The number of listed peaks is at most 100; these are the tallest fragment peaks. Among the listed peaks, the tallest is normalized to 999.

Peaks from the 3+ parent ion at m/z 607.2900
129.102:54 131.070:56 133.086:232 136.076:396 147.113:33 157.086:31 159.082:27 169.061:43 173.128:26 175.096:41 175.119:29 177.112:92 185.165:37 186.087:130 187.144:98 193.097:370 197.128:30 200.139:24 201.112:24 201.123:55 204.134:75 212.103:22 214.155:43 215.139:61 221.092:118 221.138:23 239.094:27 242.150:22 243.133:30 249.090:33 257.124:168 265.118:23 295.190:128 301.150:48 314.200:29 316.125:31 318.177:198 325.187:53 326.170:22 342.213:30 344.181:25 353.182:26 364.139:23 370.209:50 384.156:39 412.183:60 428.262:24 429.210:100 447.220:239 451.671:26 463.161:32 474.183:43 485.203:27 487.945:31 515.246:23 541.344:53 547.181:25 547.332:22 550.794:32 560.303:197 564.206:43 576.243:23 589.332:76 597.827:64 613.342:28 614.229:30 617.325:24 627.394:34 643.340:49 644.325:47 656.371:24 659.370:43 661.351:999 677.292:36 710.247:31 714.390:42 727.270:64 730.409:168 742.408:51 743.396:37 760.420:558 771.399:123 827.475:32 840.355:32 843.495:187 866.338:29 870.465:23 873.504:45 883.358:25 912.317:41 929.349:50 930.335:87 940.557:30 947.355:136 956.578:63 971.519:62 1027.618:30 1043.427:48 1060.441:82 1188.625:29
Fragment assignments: 147.113 (y1) | 204.134 (y2) | 318.177 (y3) | 447.220 (y4) | 560.303 (y5) | 661.351 (y6) | 760.420 (y7) | 873.504 (y8) | 1188.625 (y11) | 221.092 (b2) | 384.156 (b3) | 485.203 (b4) | 947.355 (b8) | 1060.441 (b9) | 129.102 (y1-H2O) | 301.150 (y3-NH3) | 429.210 (y4-H2O) | 643.340 (y6-H2O) | 644.325 (y6-NH3) | 742.408 (y7-H2O) | 743.396 (y7-NH3) | 614.229 (b5-H2O) | 883.358 (b8-CH4SO) | 929.349 (b8-H2O) | 930.335 (b8-NH3) | 193.097 (a2) | 173.128 (int VT-CO) | 187.144 (int TL-CO) | 197.128 (int TL-H2O) | 201.123 (int VT) | 215.139 (int TL) | 243.133 (int LE) | 249.090 (int TM(+15.99)) | 265.118 (int YT) | 316.125 (int SNN) | 326.170 (int TLE-H2O) | 344.181 (int TLE) | 463.161 (int M(+15.99)SNN) | 136.076 (Imm-Y)
Ranked matches: {"GYYTM(+15.99)SNNLVTLENGK": "confident"}
Precursor mass error: +1.3 ppm
Bonds covered: 12 of 15
Protein's organism: Homo sapiens
Order not shown by the fragments: G1-Y2, S6-N8

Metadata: The biological source of the sample is Homo sapiens. The sample: strain: A549; material: cells; treatment: TNF-alpha; extract: FLAG-TNF receptor complex pull-down, in-gel digestion; method: SILAC labelling; fraction: 8. The enzyme used for digestion was trypsin. The spectra were recorded with HCD fragmentation.